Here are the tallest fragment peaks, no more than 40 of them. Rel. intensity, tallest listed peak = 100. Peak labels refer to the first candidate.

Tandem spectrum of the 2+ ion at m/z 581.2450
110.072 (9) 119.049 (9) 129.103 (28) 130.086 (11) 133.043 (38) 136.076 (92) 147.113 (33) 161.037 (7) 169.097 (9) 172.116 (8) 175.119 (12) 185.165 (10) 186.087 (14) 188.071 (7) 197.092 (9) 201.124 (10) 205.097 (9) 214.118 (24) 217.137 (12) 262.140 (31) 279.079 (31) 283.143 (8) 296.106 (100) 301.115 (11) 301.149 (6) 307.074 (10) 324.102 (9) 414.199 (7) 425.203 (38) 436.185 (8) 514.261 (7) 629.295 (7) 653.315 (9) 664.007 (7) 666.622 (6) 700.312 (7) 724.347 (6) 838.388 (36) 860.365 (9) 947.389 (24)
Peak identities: y1 at 147.113, y2 at 262.140, y3 at 425.203, y5 at 653.315, y6 at 724.347, y7 at 838.388, b2 at 324.102, y1-H2O at 129.103, y1-NH3 at 130.086, a1 at 133.043, a2 at 296.106, int NA at 186.087, int NAD at 301.115, int NADI at 414.199, Y immonium at 136.076
Rank 1: C(+57.02)YNADIYDK
Certainty: confident
Other possibilities: none close
PTMs: carbamidomethylation on C1
Source protein: Chorismate mutase (Os01g0764400, Q5JN19)
Species: Oryza sativa
Observed mass: 1160.475 Da
Order not fixed by the main ion series: C1-Y2, D5-I6

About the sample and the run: The biological material was derived from Oryza sativa. Enzyme used for proteolysis: trypsin. Note that the instrument was Q Exactive.